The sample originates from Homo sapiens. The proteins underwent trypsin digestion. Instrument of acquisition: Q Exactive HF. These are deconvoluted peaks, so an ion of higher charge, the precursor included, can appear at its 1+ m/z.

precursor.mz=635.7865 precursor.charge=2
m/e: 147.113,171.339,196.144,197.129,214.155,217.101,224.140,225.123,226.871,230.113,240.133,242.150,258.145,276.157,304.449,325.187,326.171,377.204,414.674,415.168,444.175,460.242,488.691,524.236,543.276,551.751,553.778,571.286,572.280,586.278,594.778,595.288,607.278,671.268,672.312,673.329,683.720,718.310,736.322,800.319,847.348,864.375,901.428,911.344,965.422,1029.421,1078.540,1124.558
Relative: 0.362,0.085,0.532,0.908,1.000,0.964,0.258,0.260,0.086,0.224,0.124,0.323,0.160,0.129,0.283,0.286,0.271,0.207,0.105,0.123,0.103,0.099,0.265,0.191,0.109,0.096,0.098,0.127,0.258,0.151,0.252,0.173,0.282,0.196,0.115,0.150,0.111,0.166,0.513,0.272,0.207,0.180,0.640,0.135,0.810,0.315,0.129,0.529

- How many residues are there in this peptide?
  10 residues.

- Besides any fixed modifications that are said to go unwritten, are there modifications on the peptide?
  Yes. To report: oxidation on M6 and oxidation on M7.

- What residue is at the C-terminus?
  K (lysine).

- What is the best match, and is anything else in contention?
  - QLTQEM[+15.9949]M[+15.9949]TEK (prob. 0.99)

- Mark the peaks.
  147.113: y1
214.155: a2
224.140: b2-H2O
225.123: b2-NH3
242.150: b2
258.145: y2-H2O
276.157: y2
325.187: b3-H2O
326.171: b3-NH3
377.204: y3
460.242: y4-CH4SO
524.236: y4
607.278: y5-CH4SO
671.268: y5
736.322: y6-CH4SO
800.319: y6
864.375: y7-CH4SO
911.344: y7-NH3
965.422: y8-CH4SO
1029.421: y8

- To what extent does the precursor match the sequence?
  The m/z calculates to 635.7863, so the error is +0.3 ppm.